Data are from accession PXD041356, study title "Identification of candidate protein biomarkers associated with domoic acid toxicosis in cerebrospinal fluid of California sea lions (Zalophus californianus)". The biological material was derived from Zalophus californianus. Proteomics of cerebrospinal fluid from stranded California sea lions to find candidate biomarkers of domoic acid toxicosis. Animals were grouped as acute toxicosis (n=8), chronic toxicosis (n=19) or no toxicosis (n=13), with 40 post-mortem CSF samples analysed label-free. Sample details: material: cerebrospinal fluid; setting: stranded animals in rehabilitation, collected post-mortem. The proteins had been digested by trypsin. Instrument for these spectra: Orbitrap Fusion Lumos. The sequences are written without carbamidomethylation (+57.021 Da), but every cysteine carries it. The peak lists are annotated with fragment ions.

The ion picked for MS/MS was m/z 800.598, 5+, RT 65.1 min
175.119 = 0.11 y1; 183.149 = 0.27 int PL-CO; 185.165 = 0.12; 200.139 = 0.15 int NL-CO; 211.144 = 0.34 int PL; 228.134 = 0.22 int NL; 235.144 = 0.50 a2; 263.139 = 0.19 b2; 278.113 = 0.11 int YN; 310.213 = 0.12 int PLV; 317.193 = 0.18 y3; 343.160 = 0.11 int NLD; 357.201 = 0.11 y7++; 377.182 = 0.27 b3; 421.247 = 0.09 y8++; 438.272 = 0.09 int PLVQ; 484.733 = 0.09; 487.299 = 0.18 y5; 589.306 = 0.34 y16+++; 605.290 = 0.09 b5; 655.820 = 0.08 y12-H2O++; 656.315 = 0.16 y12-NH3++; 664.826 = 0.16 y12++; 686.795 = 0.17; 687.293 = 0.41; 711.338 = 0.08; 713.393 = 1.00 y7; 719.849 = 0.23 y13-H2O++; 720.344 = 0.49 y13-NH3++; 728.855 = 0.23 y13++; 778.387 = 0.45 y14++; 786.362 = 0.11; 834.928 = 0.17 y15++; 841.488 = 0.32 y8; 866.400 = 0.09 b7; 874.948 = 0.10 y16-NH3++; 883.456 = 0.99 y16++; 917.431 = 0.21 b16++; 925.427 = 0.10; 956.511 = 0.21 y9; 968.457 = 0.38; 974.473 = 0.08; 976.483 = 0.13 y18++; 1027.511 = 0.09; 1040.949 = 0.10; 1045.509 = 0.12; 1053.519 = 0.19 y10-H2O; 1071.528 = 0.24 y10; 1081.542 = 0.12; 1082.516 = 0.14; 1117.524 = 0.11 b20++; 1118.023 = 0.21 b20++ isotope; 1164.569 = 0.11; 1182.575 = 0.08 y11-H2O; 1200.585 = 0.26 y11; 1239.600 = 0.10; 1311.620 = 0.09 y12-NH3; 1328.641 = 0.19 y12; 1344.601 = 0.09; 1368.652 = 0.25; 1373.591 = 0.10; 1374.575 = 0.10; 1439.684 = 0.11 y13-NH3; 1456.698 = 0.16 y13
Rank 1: VYNLDFNPPHVHGIDDITGEPLVQQEDDKPEAVAAR (prob. 99%)
Elemental formula: C176H268N48O59
Theoretical neutral mass: 3997.9446 Da
Matched intensity: 78%
Cleavages seen: 19 of 35
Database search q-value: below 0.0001